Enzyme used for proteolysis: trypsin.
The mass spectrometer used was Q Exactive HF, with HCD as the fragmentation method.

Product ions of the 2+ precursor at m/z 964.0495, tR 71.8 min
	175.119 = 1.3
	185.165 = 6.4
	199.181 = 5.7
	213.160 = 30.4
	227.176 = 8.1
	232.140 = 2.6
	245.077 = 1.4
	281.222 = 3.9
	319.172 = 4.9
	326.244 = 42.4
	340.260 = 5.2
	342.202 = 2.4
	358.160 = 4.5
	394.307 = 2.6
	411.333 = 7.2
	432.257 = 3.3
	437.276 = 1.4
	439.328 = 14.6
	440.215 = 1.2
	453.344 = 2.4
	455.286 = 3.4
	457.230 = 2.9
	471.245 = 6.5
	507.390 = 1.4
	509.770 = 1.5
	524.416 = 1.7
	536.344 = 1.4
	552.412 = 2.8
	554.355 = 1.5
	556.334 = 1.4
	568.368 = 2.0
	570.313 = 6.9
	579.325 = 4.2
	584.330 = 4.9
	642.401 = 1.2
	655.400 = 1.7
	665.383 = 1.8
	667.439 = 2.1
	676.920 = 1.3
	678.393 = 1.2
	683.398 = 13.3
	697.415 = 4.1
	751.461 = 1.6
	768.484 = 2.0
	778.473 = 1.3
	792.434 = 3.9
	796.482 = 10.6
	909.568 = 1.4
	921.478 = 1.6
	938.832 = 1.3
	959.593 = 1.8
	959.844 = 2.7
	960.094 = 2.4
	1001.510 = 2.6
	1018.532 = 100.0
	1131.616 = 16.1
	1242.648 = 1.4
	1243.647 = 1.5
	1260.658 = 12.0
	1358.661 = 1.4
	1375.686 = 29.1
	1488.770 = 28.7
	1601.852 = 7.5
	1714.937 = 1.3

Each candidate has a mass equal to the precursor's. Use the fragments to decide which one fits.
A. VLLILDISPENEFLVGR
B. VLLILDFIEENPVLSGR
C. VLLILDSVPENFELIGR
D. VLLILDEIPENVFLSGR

Candidate D. Series b and y, matched ions: 12 for A, 14 for B, 12 for C and 23 for D.

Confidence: high, 99%
Identified fragments: {"y_1": 175.12, "a_2": 185.17, "LL-CO internal": 199.18, "b_2": 213.16, "LL internal": 227.18, "y_2": 232.14, "DE internal": 245.08, "y_3": 319.17, "b_3": 326.24, "LLI internal": 340.26, "ILD internal": 342.20, "LDE internal": 358.16, "a_4": 411.33, "y_4": 432.26, "b_4": 439.33, "PENV internal": 440.22, "LLIL internal": 453.34, "LILD internal": 455.29, "ILDE internal": 471.25, "y_9++": 509.77, "a_5": 524.42, "b_5": 552.41, "y_5": 579.33, "b_6": 667.44, "y_6": 678.39, "a_7": 768.48, "b_7-H2O": 778.47, "y_7": 792.43, "b_7": 796.48, "b_8": 909.57, "y_8": 921.48, "y_9-NH3": 1001.51, "y_9": 1018.53, "y_10": 1131.62, "y_11-H2O": 1242.65, "y_11-H2O isotope": 1243.65, "y_11": 1260.66, "y_12-NH3": 1358.66, "y_12": 1375.69, "y_13": 1488.77, "y_14": 1601.85, "y_15": 1714.94}